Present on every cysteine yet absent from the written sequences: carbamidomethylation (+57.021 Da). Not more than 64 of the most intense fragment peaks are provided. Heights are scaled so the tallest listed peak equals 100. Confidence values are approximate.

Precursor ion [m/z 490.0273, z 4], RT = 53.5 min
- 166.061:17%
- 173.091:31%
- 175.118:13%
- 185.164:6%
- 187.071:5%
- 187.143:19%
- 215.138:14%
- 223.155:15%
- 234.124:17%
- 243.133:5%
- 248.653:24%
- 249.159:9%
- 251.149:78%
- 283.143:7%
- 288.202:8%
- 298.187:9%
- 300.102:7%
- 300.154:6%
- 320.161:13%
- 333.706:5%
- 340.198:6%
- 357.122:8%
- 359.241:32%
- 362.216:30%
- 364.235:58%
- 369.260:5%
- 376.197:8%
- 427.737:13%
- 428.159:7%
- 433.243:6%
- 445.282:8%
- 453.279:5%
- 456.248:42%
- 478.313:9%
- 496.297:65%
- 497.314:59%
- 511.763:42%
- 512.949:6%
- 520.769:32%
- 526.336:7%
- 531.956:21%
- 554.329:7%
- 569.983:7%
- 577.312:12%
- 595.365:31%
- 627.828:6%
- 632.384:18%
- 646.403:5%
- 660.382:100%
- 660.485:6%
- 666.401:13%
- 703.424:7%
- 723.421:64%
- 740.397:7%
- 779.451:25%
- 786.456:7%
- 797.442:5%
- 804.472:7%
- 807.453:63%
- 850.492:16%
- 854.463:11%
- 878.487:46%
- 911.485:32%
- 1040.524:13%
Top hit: IHLPK[GG]TLEGMGAVHALR
Confidence: secure
Mods: a diglycine remnant of ubiquitin on K5
Chemical formula: C86H145N27O23S
Precursor mass error: +3.8 ppm
Intensity explained: 60%
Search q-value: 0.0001
From protein: Titin (Ttn, A2ASS6)
Residues: 32814-32830
Observed mass: 1956.080 Da
Matched peaks:
* 175.12 = y1 +R
* 288.20 = y2 +L
* 359.24 = y3 +A
* 496.30 = y4 +H
* 248.65 = y4++
* 595.37 = y5 +V
* 298.19 = y5++
* 666.40 = y6 +A
* 333.71 = y6++
* 723.42 = y7 +G
* 362.22 = y7++
* 854.46 = y8 +M
* 427.74 = y8++
* 911.49 = y9 +G
* 456.25 = y9++
* 1040.52 = y10 +E
* 520.77 = y10++
* 577.31 = y11++ +L
* 627.83 = y12++ +T
* 797.44 = y14++ +PK[GG]
* 531.96 = y14+++
* 251.15 = b2 +IH
* 364.24 = b3 +L
* 703.42 = b5 +PK[GG]
* 804.47 = b6 +T
* 511.76 = y10-H2O++
* 740.40 = y13-NH3++
* 786.46 = b6-H2O
* 223.16 = a2
* 187.07 = internal EG
* 187.14 = internal TL-CO
* 215.14 = internal TL
* 243.13 = internal LE
* 300.15 = internal LEG
* 340.20 = internal PK[GG]
* 453.28 = internal LPK[GG]
* 554.33 = internal LPK[GG]T

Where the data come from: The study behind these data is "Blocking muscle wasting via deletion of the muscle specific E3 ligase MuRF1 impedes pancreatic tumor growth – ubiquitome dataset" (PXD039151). Source species: Mus musculus. The sample: material: tibialis anterior muscle (pooled); extract: diGly (K-ε-GG) ubiquitin remnant peptide enrichment. Proteolysis: trypsin. Setup: Orbitrap Fusion Lumos, HCD.